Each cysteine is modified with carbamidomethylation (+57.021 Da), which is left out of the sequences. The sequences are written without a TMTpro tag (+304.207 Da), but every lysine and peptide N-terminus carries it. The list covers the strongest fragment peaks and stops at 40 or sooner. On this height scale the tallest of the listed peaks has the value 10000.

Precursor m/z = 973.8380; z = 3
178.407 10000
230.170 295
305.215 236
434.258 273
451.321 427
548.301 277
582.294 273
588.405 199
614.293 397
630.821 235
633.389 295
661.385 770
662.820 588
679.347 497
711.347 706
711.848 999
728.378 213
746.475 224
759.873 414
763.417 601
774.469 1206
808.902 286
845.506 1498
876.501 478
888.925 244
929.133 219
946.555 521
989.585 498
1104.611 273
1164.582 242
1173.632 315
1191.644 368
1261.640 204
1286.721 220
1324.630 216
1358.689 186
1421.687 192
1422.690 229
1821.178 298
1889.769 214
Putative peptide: SLEEILN[Deamidated]SIPPPPPPAM[Oxidation]TNEAGAPR, 85%
Monoisotopic mass: 2918.5020 Da; Explained intensity: 30%; From protein: Structural maintenance of chromosomes protein 4 (SMC4, Q9NTJ3); Taxon: Homo sapiens
Fragment ions: 614.293 y12++, 1324.630 y13, 662.820 y13++, 1421.687 y14, 711.347 y14++, 759.873 y15++, 763.417 b4, 876.501 b5, 989.585 b6, 1104.611 b7, 1191.644 b8, 582.294 y6-H2O, 630.821 y13-CH4SO++, 679.347 y14-CH4SO++, 1173.632 b8-H2O, 1286.721 b9-H2O, 305.215 whole tag, 711.848 y14++ 13C, 1422.690 y14 13C

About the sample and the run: The origin of the sample is Homo sapiens. Proteolysis was carried out with trypsin. Data were collected with HCD fragmentation on Orbitrap Fusion Lumos.